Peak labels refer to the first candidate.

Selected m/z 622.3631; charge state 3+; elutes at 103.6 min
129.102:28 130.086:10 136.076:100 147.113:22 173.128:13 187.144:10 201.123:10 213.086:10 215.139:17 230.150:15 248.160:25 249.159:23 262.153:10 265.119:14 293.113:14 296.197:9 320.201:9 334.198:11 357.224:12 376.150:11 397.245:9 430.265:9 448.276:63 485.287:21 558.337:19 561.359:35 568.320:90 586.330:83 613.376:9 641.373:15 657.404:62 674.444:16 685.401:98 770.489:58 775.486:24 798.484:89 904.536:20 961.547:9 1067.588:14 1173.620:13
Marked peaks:
147.113: y1 +K
248.160: y2 +T
448.276: y4 +SL
561.359: y5 +L
674.444: y6 +L
775.486: y7 +T
904.536: y8 +E
357.224: b3 +RSI
485.287: b4 +Q
586.330: b5 +T
685.401: b6 +V
798.484: b7 +L
961.547: b8 +Y
129.102: y1-H2O
130.086: y1-NH3
230.150: y2-H2O
430.265: y4-H2O
568.320: b5-H2O
334.198: b6-H2O 2+
1173.620: b10-H2O
558.337: a5
657.404: a6
770.489: a7
173.128: internal SI-CO
187.144: internal TL-CO
201.123: internal SI
215.139: internal TL
265.119: internal YE-CO
293.113: internal YE
136.076: immonium Y
Best hit: RSIQTVLYETLLSLTK
Probability correct: 99%
Modified residues: none
Molecular formula: C84H145N21O26
Theoretical neutral mass: 1864.0670 Da
Mass error: +0.3 ppm
Explained intensity: 89%
Backbone bonds with an ion: 12 of 15
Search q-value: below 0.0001
Measured neutral mass: 1864.067 Da
Stretches of unproven order: R1-I3, S13-L14

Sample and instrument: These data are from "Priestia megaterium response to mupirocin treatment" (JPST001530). The specimen is from Priestia megaterium NBRC 15308 = ATCC 14581. The sample: strain: NBRC 15308 (ATCC 14581). Proteins were proteolysed with trypsin. Instrument of acquisition: Q Exactive.